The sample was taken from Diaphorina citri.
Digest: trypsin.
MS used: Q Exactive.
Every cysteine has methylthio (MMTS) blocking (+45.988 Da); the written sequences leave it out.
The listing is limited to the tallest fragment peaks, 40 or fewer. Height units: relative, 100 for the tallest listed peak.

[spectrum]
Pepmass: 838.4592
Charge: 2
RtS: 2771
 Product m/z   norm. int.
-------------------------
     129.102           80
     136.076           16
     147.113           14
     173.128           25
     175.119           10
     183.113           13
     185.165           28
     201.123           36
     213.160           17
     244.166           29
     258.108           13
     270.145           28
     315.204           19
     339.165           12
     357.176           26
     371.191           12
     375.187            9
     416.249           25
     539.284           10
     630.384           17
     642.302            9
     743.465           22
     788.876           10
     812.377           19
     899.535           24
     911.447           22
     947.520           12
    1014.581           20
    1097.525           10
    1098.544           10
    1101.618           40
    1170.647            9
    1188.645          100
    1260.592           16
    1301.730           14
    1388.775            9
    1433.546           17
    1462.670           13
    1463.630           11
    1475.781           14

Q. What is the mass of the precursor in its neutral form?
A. The expression (m/z − 1.00728) × 2 evaluates to 1674.904 Da.

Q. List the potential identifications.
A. {"VTSSLSSDGVLTITAPK": "99%"}

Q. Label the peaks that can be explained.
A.
147.11  y1+
244.17  y2+
315.20  y3+
416.25  y4+
630.38  y6+
743.47  y7+
1014.58  y10+
1101.62  y11+
1188.65  y12+
1301.73  y13+
1475.78  y15+
201.12  b2+
375.19  b4+
129.10  y1-H2O+
183.11  b2-H2O+
270.15  b3-H2O+
357.18  b4-H2O+
173.13  a2+
185.17  int. VL-CO
213.16  int. VL

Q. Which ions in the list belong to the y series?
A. y1, y2, y3, y4, y6, y7, y10, y11, y12, y13 and y15.

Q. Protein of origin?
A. Protein lethal(2)essential for life-like isoform X1 (LOC103510703, A0A1S4EDL2), residues 146 to 162 (shared; other genes: 3).

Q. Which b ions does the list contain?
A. b2 and b4.

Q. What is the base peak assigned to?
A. Ion: y12+. m/z: 1188.645. Corresponds to the last 12 residues (SSDGVLTITAPK), charge 1+.